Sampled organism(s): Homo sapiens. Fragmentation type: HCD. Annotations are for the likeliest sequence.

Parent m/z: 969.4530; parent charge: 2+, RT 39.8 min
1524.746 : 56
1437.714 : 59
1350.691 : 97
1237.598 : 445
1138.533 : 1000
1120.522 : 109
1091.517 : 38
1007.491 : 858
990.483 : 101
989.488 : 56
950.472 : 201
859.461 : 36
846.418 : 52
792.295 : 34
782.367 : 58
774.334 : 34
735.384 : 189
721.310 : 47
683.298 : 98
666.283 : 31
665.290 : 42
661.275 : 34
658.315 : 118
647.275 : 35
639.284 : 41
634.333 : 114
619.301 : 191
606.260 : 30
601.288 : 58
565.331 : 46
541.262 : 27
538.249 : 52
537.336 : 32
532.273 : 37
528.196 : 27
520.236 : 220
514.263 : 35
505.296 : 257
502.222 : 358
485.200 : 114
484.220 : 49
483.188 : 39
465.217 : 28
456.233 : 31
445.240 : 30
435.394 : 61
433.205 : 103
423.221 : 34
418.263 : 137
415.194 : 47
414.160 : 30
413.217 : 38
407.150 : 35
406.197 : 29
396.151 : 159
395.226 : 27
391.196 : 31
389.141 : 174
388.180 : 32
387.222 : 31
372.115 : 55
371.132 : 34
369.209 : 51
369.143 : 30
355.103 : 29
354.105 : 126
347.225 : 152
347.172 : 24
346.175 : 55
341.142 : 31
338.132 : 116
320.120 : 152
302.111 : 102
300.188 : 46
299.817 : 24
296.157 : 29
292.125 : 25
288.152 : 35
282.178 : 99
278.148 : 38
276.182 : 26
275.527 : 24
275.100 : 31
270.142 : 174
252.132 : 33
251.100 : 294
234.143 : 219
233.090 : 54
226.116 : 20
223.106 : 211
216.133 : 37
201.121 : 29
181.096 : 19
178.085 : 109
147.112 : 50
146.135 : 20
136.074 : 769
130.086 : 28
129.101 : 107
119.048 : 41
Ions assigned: 147.112 [y1] | 234.143 [y2] | 347.225 [y3] | 418.263 [y4] | 505.296 [y5] | 634.333 [y6] | 735.384 [y7] | 950.472 [y9] | 1007.491 [y10] | 1138.533 [y11] | 1237.598 [y12] | 619.301 [y12++] | 1350.691 [y13] | 1437.714 [y14] | 1524.746 [y15] | 251.100 [b2] | 414.160 [b3] | 129.101 [y1-H2O] | 130.086 [y1-NH3] | 216.133 [y2-H2O] | 846.418 [y8-NH3] | 989.488 [y10-H2O] | 1120.522 [y11-H2O] | 233.090 [b2-H2O] | 396.151 [b3-H2O] | 483.188 [b4-H2O] | 683.298 [b6-H2O] | 782.367 [b7-H2O] | 223.106 [a2] | 201.121 [internal SL] | 270.142 [internal SSL-H2O] | 282.178 [internal SLV-H2O] | 288.152 [internal SSL] | 300.188 [internal SLV] | 320.120 [internal SYS-H2O] | 338.132 [internal SYS] | 387.222 [internal SSLV] | 136.074 [immonium Y]
Possible sequences:
  YSYSSLVMGSQTESALSK - confident
Mods: none; Molecular formula: C83H132N20O31S; Theoretical neutral mass: 1936.9088 Da; Matched intensity: 67%; Source protein: Ligand-dependent corepressor (LCOR, Q96JN0); Location: 273-290; Protein's organism: Homo sapiens; Order not shown by the fragments: Y1-S2, S10-Q11